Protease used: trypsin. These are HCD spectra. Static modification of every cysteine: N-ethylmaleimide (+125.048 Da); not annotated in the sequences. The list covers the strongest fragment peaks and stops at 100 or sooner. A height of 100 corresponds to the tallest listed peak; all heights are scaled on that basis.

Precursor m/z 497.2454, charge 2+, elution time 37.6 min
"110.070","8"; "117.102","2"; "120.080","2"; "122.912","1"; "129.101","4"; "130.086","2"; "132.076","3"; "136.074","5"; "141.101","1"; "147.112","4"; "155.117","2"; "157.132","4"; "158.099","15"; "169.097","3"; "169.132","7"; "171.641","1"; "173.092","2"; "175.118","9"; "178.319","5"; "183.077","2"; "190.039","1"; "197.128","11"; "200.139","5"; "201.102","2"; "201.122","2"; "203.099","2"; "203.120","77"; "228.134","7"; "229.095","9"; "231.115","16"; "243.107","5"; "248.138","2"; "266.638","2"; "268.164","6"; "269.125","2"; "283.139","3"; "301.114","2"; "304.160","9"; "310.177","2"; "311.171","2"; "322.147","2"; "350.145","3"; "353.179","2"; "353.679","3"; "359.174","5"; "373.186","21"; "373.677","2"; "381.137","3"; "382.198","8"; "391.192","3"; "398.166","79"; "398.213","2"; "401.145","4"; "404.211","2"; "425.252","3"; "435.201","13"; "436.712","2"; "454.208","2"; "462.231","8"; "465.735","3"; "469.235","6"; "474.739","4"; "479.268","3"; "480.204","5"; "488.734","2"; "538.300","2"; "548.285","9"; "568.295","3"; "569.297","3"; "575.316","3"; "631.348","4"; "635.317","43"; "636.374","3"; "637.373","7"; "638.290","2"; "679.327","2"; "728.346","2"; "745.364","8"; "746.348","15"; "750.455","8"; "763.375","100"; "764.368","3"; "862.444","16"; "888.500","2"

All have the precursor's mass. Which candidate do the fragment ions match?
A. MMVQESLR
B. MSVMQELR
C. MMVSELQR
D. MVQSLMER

D
The b and y ions that match come to 2 for A, 2 for B, 2 for C and 9 for D.

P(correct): 99%
Marked peaks: y1 175.118; int VQ-CO 200.139; int SL 201.122; a2 203.120; int VQ 228.134; b2 231.115; y2 304.160; b3 359.174; y6-H2O++ 373.186; y6-NH3++ 373.677; y3 435.201; p-NH3++ 488.734; y4 548.285; y5 635.317; y6-H2O 745.364; y6-NH3 746.348; y6 763.375; y7 862.444